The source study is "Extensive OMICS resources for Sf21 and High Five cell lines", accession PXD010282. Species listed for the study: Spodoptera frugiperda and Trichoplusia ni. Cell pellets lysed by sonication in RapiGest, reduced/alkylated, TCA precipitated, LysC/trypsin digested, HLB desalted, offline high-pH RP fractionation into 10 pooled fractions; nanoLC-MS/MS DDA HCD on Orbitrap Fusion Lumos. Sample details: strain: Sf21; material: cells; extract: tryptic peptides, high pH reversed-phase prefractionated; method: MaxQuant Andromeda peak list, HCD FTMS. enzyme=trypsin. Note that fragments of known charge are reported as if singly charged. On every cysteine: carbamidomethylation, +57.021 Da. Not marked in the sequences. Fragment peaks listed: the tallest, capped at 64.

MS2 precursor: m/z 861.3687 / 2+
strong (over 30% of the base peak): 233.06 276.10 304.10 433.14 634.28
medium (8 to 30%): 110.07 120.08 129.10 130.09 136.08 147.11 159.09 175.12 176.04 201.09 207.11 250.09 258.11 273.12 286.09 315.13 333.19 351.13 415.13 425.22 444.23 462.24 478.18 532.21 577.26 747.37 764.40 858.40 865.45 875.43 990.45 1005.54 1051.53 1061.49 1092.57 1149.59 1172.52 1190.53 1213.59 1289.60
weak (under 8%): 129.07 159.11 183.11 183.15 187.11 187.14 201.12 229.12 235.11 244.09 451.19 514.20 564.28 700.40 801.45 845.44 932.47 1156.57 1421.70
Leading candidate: (fo)-M(ox)GAEVEADQLGDEWK
Confidence: 0.90
Formula: C72H108N18O29S
Theoretical neutral mass: 1720.7250 Da
Intensity explained: 69%
Backbone bonds with an ion: 14 of 14
Stretches of unproven order: none
Identified fragments:
| m/z | ion |
|---|---|
| 129.07 | GA internal |
| 129.10 | y1-H2O |
| 130.09 | y1-NH3 |
| 147.11 | y1 |
| 159.09 | imm(W) |
| 176.04 | b1 |
| 201.09 | AE internal |
| 201.12 | EV-CO internal |
| 229.12 | EV internal |
| 233.06 | b2 |
| 244.09 | DQ internal |
| 258.11 | GAE internal |
| 276.10 | a3 |
| 286.09 | b3-H2O |
| 304.10 | b3 |
| 315.13 | ADQ internal |
| 333.19 | y2 |
| 415.13 | b4-H2O |
| 433.14 | b4 |
| 444.23 | y3-H2O |
| 462.24 | y3 |
| 514.20 | b5-H2O |
| 532.21 | b5 |
| 577.26 | y4 |
| 634.28 | y5 |
| 747.37 | y6 |
| 858.40 | y7-NH3 |
| 875.43 | y7 |
| 990.45 | y8 |
| 1061.49 | y9 |
| 1172.52 | y10-H2O |
| 1190.53 | y10 |
| 1289.60 | y11 |